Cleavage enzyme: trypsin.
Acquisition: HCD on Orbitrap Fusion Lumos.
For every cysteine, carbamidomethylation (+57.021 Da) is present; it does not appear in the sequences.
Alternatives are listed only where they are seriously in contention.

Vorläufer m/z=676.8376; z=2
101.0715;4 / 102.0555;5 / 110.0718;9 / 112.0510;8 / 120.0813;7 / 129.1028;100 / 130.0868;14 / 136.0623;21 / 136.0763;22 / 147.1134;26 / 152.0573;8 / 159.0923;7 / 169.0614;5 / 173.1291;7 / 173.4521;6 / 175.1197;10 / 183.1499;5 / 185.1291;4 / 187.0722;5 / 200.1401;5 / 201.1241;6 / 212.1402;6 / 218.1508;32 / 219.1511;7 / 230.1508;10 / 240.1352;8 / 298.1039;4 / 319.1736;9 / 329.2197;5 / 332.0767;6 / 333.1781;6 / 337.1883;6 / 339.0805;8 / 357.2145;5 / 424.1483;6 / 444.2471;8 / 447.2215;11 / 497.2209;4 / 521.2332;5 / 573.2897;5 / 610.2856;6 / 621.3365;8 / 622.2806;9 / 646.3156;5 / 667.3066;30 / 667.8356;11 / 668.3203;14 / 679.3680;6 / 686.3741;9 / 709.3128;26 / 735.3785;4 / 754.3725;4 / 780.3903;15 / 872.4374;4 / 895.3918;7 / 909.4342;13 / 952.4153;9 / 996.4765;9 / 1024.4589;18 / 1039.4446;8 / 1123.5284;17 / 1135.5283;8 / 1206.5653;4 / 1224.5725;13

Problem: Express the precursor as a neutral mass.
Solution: 1351.661 Da, the result of (m/z minus 1.00728) times 2.

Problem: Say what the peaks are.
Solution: 147.1134 -> y1; 218.1508 -> y2; 333.1781 -> y3; 447.2215 -> y4; 610.2856 -> y5; 667.3066 -> y6; 780.3903 -> y7; 909.4342 -> y8; 1024.4589 -> y9; 1123.5284 -> y10; 1224.5725 -> y11; 230.1508 -> b2; 329.2197 -> b3; 444.2471 -> b4; 573.2897 -> b5; 686.3741 -> b6; 1135.5283 -> b10; 1206.5653 -> b11; 129.1028 -> y1-H2O; 130.0868 -> y1-NH3; 200.1401 -> y2-H2O; 201.1241 -> y2-NH3; 212.1402 -> b2-H2O; 667.8356 -> precursor-H2O 2+; 187.0722 -> int(DA); 102.0555 -> immonium E; 136.0763 -> immonium Y

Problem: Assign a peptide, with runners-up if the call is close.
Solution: KTVN(deam)EIGYNDAK [99%]

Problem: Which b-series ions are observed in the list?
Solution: b2, b3, b4, b5, b6, b10 and b11.

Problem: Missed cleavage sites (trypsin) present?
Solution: The peptide has 1, after K1.

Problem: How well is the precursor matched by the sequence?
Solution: With a calculated m/z of 676.8383, the error comes to -1.0 ppm.